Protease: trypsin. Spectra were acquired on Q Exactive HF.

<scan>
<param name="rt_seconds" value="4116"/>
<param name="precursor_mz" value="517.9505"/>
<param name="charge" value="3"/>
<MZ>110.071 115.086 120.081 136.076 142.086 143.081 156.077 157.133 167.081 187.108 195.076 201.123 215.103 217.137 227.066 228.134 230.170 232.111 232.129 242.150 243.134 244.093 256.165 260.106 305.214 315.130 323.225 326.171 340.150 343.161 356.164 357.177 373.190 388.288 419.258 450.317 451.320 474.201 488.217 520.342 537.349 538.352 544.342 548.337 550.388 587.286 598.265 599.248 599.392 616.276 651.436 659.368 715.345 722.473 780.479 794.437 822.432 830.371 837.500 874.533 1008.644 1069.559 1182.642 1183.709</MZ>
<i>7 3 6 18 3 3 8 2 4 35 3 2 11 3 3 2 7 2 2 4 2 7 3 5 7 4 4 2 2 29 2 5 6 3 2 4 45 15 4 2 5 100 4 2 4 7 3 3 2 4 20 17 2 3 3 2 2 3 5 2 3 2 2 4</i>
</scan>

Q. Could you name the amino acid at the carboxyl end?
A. Lysine, symbol K.

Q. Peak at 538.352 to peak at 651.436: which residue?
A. Gap of 113.084 observed, consistent with residue mass 113.084 for leucine or isoleucine (L/I).

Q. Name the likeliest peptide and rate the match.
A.
#1 DVQMLQDAISK(+304.21) | 0.99

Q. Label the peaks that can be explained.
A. 451.320: y1, 538.352: y2, 651.436: y3, 722.473: y4, 837.500: y5, 419.258: y5^2, 215.103: b2, 343.161: b3, 474.201: b4, 587.286: b5, 715.345: b6, 830.371: b7, 520.342: y2-H2O, 187.108: a2, 201.123: internal IS, 228.134: internal VQ, 232.111: internal QM-CO, 242.150: internal LQ, 244.093: internal QD, 260.106: internal QM, 315.130: internal QDA, 357.177: internal LQD, 373.190: internal QML, 488.217: internal MLQD, 305.214: cleaved tag

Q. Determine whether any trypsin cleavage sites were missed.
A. No.